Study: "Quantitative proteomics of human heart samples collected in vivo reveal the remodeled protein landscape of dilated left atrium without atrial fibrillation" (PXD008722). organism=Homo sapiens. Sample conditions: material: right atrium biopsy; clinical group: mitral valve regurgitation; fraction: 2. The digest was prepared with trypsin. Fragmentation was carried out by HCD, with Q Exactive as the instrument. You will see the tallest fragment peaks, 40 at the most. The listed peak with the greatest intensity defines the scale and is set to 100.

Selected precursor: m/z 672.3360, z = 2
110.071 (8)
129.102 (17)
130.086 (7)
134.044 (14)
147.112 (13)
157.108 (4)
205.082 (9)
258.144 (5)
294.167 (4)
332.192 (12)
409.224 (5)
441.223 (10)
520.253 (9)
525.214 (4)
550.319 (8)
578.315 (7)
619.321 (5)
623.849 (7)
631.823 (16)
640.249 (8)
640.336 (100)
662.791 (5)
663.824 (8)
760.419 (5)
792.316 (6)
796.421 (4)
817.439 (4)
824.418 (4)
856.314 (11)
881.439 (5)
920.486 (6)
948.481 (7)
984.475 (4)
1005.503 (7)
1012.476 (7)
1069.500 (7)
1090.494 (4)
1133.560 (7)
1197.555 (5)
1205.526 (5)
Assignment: RHQGVM[+15.9949]VGMGQK, 99%
Modified residues: oxidation on M6
Calculated mass: 1342.6598 Da
Bond coverage: 8 of 11
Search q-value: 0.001
Measured neutral mass: 1342.657 Da
Residues whose order the peaks leave open: R1-H2, Q3-V5
Marked peaks: 147.112: y1, 332.192: y3, 520.253: y5, 619.321: y6, 294.167: b2, 578.315: b5, 824.418: b7, 881.439: b8, 441.223: b8++, 1012.476: b9, 1069.500: b10, 1197.555: b11, 129.102: y1-H2O, 130.086: y1-NH3, 258.144: y2-NH3, 760.419: b7-CH4SO, 817.439: b8-CH4SO, 948.481: b9-CH4SO, 1005.503: b10-CH4SO, 1133.560: b11-CH4SO, 550.319: a5, 796.421: a7, 640.336: parent-CH4SO++, 663.824: parent-NH3++, 110.071: H immonium